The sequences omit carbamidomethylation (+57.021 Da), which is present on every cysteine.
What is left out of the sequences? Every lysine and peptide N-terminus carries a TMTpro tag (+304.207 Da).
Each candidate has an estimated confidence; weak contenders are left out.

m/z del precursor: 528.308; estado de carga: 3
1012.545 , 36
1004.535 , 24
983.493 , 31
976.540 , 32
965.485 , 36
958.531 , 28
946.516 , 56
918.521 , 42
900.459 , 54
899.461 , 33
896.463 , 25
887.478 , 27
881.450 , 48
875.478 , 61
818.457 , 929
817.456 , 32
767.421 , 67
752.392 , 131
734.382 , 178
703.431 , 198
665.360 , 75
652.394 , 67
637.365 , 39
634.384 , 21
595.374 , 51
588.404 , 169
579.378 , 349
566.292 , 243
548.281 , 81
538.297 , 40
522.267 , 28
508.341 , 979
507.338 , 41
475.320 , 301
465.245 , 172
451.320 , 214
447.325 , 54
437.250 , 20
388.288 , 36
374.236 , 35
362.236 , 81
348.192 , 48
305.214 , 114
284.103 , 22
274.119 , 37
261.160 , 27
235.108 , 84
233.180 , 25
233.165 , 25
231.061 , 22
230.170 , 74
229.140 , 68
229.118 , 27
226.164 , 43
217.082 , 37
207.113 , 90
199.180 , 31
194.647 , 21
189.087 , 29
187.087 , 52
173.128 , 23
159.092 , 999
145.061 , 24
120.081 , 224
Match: GLLDDWAGK
Assignment confidence: confident, 99%
Modified residues: only the fixed ones; Formula: C60[13C]14H117N13[15N]4O20; Monoisotopic mass: 1581.9012 Da; Intensity explained: 62%; Bond coverage: 8 of 8; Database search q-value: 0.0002; Protein's organism: Rattus norvegicus
What each peak is: 159.092 -> imm(W); 226.164 -> y1++; 229.118 -> int LD; 231.061 -> int DD; 305.214 -> whole tag; 362.236 -> b1; 447.325 -> a2; 451.320 -> y1; 475.320 -> b2; 508.341 -> y2; 579.378 -> y3; 588.404 -> b3; 703.431 -> b4; 818.457 -> b5; 976.540 -> a6; 1004.535 -> b6
Further peaks fit a co-eluting peptide: CTVSFLLSEDGSGK, charge 4, m/z 527.78; its peaks: 566.292 -> b2; 595.374 -> y3; 652.394 -> y4; 665.360 -> b3; 752.392 -> b4; 767.421 -> y5; 896.463 -> y6; 899.461 -> b5; 983.493 -> y7; 1012.545 -> b6

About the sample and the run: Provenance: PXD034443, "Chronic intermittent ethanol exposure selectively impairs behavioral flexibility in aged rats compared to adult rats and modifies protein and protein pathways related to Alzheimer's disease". The sample derives from Rattus norvegicus. Peptides were produced with trypsin as the protease. Instrument | Q Exactive HF.